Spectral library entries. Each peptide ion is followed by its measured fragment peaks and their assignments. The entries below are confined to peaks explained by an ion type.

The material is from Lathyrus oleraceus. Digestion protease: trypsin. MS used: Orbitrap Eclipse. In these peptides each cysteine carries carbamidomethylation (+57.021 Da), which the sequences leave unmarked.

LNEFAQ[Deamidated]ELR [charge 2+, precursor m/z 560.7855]
84.044 [2%] "E-H2O immonium"
86.096 [23%] "L/I immonium"
102.055 [2%] "E immonium"
120.081 [17%] "F immonium"
158.092 [2%] "y(1)-NH3"
175.119 [15%] "y(1)"
200.139 [7%] "a(2)"
201.087 [3%] "int(AQ[Deamidated])"
211.108 [20%] "b(2)-NH3"
216.098 [6%] "int(NE-CO)"
226.082 [6%] "int(NE-H2O)"
228.134 [37%] "b(2)"
244.093 [10%] "int(NE)"
271.177 [4%] "y(2)-NH3"
288.203 [24%] "y(2)"
329.183 [2%] "a(3)"
340.151 [13%] "b(3)-NH3"
357.177 [16%] "b(3)"
373.150 [2%] "int(NEF-H2O)"
391.162 [5%] "int(NEF)"
399.237 [2%] "y(3)-H2O"
417.247 [18%] "y(3)"
486.235 [4%] "b(4)-H2O"
487.219 [5%] "b(4)-NH3"
528.277 [4%] "y(4)-H2O"
546.289 [30%] "y(4)"
599.314 [3%] "y(5)-H2O"
617.326 [100%] "y(5)"
747.367 [2%] "y(6)-NH3"
764.394 [78%] "y(6)"
875.425 [10%] "y(7)-H2O"
893.436 [85%] "y(7)"
990.452 [7%] "y(8)-NH3"
1007.478 [32%] "y(8)"
Confidence: 99%

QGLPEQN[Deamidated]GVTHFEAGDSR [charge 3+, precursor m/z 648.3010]
110.071 [10%] "H immonium"
158.092 [4%] "a(2)"
168.076 [8%] "b(2)-H2O"
169.061 [16%] "b(2)-NH3"
175.119 [6%] "y(1)"
186.087 [14%] "b(2)"
199.107 [18%] "int(PE-CO)"
227.103 [29%] "int(PE)"
262.151 [85%] "y(2)"
281.162 [5%] "b(3)-H2O"
282.145 [13%] "b(3)-NH3"
299.172 [23%] "b(3)"
355.162 [20%] "int(PEQ)"
434.200 [7%] "y(4)"
459.708 [10%] "y(8)^2"
470.189 [11%] "int(PEQN[Deamidated])"
505.238 [18%] "y(5)"
510.231 [11%] "y(9)^2"
548.914 [74%] "y(15)^3"
586.608 [7%] "y(16)^3"
588.276 [18%] "y(11)^2"
634.280 [27%] "y(6)"
642.300 [18%] "p-H2O^3"
645.790 [34%] "y(12)^2"
700.815 [21%] "y(13)-H2O^2"
701.306 [49%] "y(13)-NH3^2"
709.819 [24%] "y(13)^2"
765.334 [22%] "y(14)-H2O^2"
774.341 [30%] "y(14)^2"
781.348 [47%] "y(7)"
813.861 [13%] "y(15)-H2O^2"
822.868 [100%] "y(15)^2"
832.372 [6%] "b(16)-H2O^2"
879.405 [5%] "y(16)^2"
918.407 [23%] "y(8)"
1019.454 [24%] "y(9)"
1118.521 [4%] "y(10)"
1175.544 [18%] "y(11)"
1290.571 [21%] "y(12)"
1418.621 [4%] "y(13)"
Confidence: 99%

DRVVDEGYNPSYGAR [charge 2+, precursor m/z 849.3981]
136.075 [4%] "Y immonium"
158.091 [2%] "y(1)-NH3"
175.118 [10%] "y(1)"
229.129 [1%] "y(2)-NH3"
255.108 [14%] "b(2)-NH3"
272.135 [6%] "b(2)"
286.150 [4%] "y(3)-NH3"
303.177 [3%] "y(3)"
354.177 [10%] "b(3)-NH3"
371.204 [2%] "b(3)"
442.280 [2%] "a(4)"
449.214 [4%] "y(4)-NH3"
453.247 [2%] "b(4)-NH3"
466.241 [2%] "y(4)"
470.272 [8%] "b(4)"
568.275 [2%] "b(5)-NH3"
585.299 [47%] "b(5)"
633.299 [6%] "y(6)-NH3"
650.326 [12%] "y(6)"
714.343 [8%] "b(6)"
747.341 [4%] "y(7)-NH3"
764.368 [6%] "y(7)"
771.358 [2%] "b(7)"
782.879 [2%] "y(14)-H2O^2"
783.370 [6%] "y(14)-NH3^2"
791.885 [100%] "y(14)^2"
840.393 [22%] "p-H2O^2"
840.885 [27%] "p-NH3^2"
906.431 [2%] "a(8)"
927.436 [3%] "y(8)"
934.426 [7%] "b(8)"
984.453 [20%] "y(9)"
1020.477 [2%] "a(9)"
1031.448 [2%] "b(9)-NH3"
1048.470 [17%] "b(9)"
1095.488 [3%] "y(10)-H2O"
1113.495 [53%] "y(10)"
1214.544 [3%] "b(11)-H2O"
1228.523 [18%] "y(11)"
1232.554 [5%] "b(11)"
1327.593 [10%] "y(12)"
1367.628 [2%] "a(12)"
1395.618 [3%] "b(12)"
1426.662 [8%] "y(13)"
1452.641 [1%] "b(13)"
1495.678 [3%] "a(14)"
1523.687 [4%] "b(14)"
Confidence: 99%

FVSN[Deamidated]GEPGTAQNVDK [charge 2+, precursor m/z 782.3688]
120.081 [22%] "F immonium"
129.102 [2%] "y(1)-H2O"
147.113 [2%] "y(1)"
187.071 [2%] "int(GE)"
187.108 [1%] "int(VS)"
219.149 [46%] "a(2)"
242.078 [2%] "int(SN[Deamidated]G-H2O)"
247.144 [13%] "b(2)"
260.088 [3%] "int(SN[Deamidated]G)"
262.140 [6%] "y(2)"
302.099 [4%] "int(N[Deamidated]GE)"
334.177 [4%] "b(3)"
361.208 [2%] "y(3)"
389.131 [16%] "int(SN[Deamidated]GE)"
455.226 [3%] "int(PGTAQ)"
465.239 [14%] "y(9)^2"
475.252 [6%] "y(4)"
569.268 [3%] "int(PGTAQN)"
586.285 [3%] "y(5)-NH3"
603.311 [5%] "y(5)"
607.274 [3%] "y(12)-NH3^2"
617.259 [3%] "b(6)-H2O"
635.269 [3%] "b(6)"
650.301 [2%] "y(13)-H2O^2"
659.301 [7%] "y(13)^2"
674.348 [8%] "y(6)"
715.292 [1%] "b(7)-NH3"
775.395 [4%] "y(7)"
832.418 [7%] "y(8)"
911.459 [5%] "y(9)-H2O"
912.443 [5%] "y(9)-NH3"
929.470 [100%] "y(9)"
1040.501 [3%] "y(10)-H2O"
1058.512 [5%] "y(10)"
1115.533 [12%] "y(11)"
1230.561 [11%] "y(12)"
1299.582 [4%] "y(13)-H2O"
1317.592 [24%] "y(13)"
Confidence: 99%

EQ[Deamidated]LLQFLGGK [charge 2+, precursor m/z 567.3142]
84.044 [16%] "E-H2O immonium"
84.080 [7%] "K-NH3 immonium"
86.096 [30%] "L/I immonium"
101.071 [4%] "Q immonium"
102.055 [8%] "a(1)"
120.080 [79%] "F immonium"
129.102 [27%] "y(1)-H2O"
130.086 [10%] "y(1)-NH3"
147.112 [18%] "y(1)"
199.180 [3%] "int(LL-CO)"
214.155 [6%] "int(LQ-CO)"
227.175 [4%] "int(LL)"
228.134 [5%] "int(LGG)"
231.097 [50%] "a(2)"
241.082 [36%] "b(2)-H2O"
242.150 [7%] "int(LQ)"
243.144 [5%] "y(3)-H2O"
244.129 [15%] "y(3)-NH3"
259.092 [54%] "b(2)"
261.156 [77%] "y(3)"
276.134 [40%] "int(QF)"
354.166 [32%] "b(3)-H2O"
355.234 [5%] "int(LLQ)"
357.213 [6%] "y(4)-NH3"
372.179 [11%] "b(3)"
373.216 [5%] "y(7)-NH3^2"
374.240 [63%] "y(4)"
381.729 [8%] "y(7)^2"
389.218 [45%] "int(LQF)"
502.302 [16%] "int(LLQF)"
742.376 [6%] "b(6)-H2O"
745.425 [7%] "y(7)-NH3"
762.450 [100%] "y(7)"
858.508 [3%] "y(8)-NH3"
875.534 [54%] "y(8)"
Confidence: 95%